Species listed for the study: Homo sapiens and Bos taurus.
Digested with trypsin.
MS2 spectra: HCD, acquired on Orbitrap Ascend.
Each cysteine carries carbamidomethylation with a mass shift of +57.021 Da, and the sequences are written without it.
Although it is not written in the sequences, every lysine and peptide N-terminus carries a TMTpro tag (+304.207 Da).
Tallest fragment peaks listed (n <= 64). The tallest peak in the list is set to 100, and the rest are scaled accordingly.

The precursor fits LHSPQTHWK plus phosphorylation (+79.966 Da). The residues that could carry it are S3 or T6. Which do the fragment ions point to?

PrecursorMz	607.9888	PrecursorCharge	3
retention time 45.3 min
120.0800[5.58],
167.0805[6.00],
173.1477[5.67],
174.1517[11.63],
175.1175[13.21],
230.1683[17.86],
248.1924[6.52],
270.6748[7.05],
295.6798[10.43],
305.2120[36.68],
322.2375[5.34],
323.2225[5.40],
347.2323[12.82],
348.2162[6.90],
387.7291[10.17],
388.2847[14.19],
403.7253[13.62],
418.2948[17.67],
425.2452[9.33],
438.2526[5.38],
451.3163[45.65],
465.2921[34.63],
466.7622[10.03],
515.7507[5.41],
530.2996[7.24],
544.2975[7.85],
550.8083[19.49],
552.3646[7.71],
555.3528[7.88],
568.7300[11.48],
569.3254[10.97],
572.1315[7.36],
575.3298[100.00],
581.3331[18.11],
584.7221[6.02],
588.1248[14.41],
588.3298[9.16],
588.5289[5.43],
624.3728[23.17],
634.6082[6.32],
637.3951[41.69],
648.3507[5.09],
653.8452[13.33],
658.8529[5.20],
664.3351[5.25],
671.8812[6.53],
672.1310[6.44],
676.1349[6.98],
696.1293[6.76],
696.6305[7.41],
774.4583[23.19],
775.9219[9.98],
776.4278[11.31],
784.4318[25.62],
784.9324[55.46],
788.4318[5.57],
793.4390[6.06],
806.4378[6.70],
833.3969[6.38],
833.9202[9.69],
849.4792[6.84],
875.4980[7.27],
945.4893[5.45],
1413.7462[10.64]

Ion evidence (y4++ at 438.2526, y6++ at 550.8083 and y4 at 875.4980) fits S3, not T6. Modification site S3, peptide LHS[Phospho]PQTHWK.

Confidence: almost certain
Peak annotations: whole tag = 305.2120, y3++ = 387.7291, b1 = 418.2948, b5-H3PO4++ = 425.2452, y4++ = 438.2526, y1 = 451.3163, b6-H2O++ = 515.7507, b7-H3PO4++ = 544.2975, y6++ = 550.8083, b2 = 555.3528, prec-H3PO4+++ = 575.3298, b3-H3PO4 = 624.3728, y2 = 637.3951, y8-H3PO4++ = 653.8452, y3 = 774.4583, b5-H3PO4 = 849.4792, y4 = 875.4980